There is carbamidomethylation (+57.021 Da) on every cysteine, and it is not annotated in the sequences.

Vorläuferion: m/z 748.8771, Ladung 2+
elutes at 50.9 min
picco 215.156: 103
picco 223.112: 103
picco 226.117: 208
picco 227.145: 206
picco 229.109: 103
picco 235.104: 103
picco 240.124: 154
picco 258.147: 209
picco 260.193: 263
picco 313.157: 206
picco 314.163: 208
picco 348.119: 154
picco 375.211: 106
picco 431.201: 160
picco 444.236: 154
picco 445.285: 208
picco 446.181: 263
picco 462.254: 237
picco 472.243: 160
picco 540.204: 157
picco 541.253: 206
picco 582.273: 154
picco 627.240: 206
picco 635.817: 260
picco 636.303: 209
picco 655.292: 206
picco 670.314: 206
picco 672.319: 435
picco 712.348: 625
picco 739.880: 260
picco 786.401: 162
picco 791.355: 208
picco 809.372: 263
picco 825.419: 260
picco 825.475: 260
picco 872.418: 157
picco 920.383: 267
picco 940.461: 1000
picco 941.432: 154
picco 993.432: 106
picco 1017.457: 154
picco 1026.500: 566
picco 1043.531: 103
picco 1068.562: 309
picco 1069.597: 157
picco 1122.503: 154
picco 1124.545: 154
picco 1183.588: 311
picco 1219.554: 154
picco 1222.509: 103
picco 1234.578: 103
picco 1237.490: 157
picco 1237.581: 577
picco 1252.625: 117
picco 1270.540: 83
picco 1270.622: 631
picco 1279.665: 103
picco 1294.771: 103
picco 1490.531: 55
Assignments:
260.19,y2
462.25,y4
472.24,internal-DKDI
635.82,y11++
655.29,b6-NH3
672.32,b6
712.35,y6
739.88,precursor-H2O++
825.42,y7
940.46,y8
1068.56,y9
1183.59,y10
1219.55,b11-H2O
1237.58,b11
1252.63,y11-H2O
1270.62,y11
Proposed sequence: (+42.01)-AISDKDISYSDLK
Conf.: very high
Error: -0.6 ppm
Protein match: Rhodanese domain-containing protein (GSONMT00058974001, A0A060XWR9)
Residues: 2-14
Organism: Oncorhynchus mykiss
Measured neutral mass: 1495.740 Da
Order taken from the database: A1-I2, S8-Y9, S10-D11, L12-K13

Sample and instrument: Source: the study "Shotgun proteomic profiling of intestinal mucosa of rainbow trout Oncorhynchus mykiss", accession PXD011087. The sample analysed here came from Oncorhynchus mykiss. Conditions of this sample: material: posterior intestinal mucosa; treatment: mock exposure (sterile tryptic soya broth); time: 3 days post exposure; extract: FASP tryptic digest. The protease here was trypsin. The experiment used TripleTOF 5600 as its mass spectrometer.